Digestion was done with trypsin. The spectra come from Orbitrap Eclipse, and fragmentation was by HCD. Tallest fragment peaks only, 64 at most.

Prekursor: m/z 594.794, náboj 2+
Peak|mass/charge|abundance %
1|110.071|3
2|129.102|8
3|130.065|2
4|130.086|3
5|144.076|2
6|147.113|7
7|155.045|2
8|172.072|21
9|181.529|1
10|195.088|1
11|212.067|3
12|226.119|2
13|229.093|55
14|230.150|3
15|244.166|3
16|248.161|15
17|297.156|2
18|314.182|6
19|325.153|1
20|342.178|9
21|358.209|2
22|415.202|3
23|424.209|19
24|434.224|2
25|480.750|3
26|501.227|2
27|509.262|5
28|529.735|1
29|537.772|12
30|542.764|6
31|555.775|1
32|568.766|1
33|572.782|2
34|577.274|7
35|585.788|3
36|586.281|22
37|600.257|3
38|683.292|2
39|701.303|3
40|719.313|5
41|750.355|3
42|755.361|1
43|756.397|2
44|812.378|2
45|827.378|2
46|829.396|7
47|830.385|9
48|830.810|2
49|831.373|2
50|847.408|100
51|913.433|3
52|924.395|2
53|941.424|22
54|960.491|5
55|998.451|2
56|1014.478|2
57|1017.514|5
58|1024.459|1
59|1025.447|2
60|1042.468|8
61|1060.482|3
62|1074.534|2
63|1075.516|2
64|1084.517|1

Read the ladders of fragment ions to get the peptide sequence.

The precursor at m/z 594.794, charge 2+, has a neutral mass of 1187.573 Da.

y ions in order from the C-terminus, measured from water plus a proton (19.018):
y1 147.113: +128.095 = K
y2 248.161: +101.048 = T
y 434.224: +186.063 = a gap that may be W, or A + D, or E + G (this step gives no order)
y 750.355: +316.131 = a gap that may be C(+57.02) + R (this step gives no order)
y 847.408: +97.053 = P
y 960.491: +113.083 = L/I
y 1017.514: +57.023 = G
y 1074.534: +57.020 = G
What is left from the last y ion to MH+: 114.05 = N

b ions read from the N-terminal end; the starting point is a proton (1.007):
b2 172.072: +171.065 = a gap that may be G + N (this step gives no order)
b3 229.093: +57.021 = G
b4 342.178: +113.085 = L/I
b 755.361: +413.183 = a gap, left open
b 812.378: +57.017 = G
b 941.424: +129.046 = E
b 1042.468: +101.044 = T
Taking water and the last b ion from MH+ leaves 128.10 = K

Combined: NGGLP[gap 316.131]GETK. These steps give only the mass of each gap. Read L as L or I.

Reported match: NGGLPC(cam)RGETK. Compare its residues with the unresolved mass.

316.131 = C(cam)R (calculated 316.132)
Its calculated mass is 1187.572 Da, and the precursor gives 1187.573.

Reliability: 0.99
Ions assigned: y1-H2O 129.102, y1-NH3 130.086, a2 144.076, y1 147.113, b2-NH3 155.045, b2 172.072, b3-NH3 212.067, b3 229.093, y2-H2O 230.150, y2 248.161, a4 314.182, b4-NH3 325.153, b4 342.178, y7-H2O++ 415.202, y7++ 424.209, y4 434.224, y8++ 480.750, y9++ 509.262, y10++ 537.772, parent-H2O++ 585.788, parent-NH3++ 586.281, internal PC(cam)RGE 600.257, internal PC(cam)RGET 701.303, y6 750.355, b7 755.361, b8 812.378, y7-H2O 829.396, y7-NH3 830.385, y7 847.408, a9 913.433, b9-NH3 924.395, b9 941.424, y8 960.491, a10 1014.478, y9 1017.514, b10-H2O 1024.459, b10-NH3 1025.447, b10 1042.468, y10 1074.534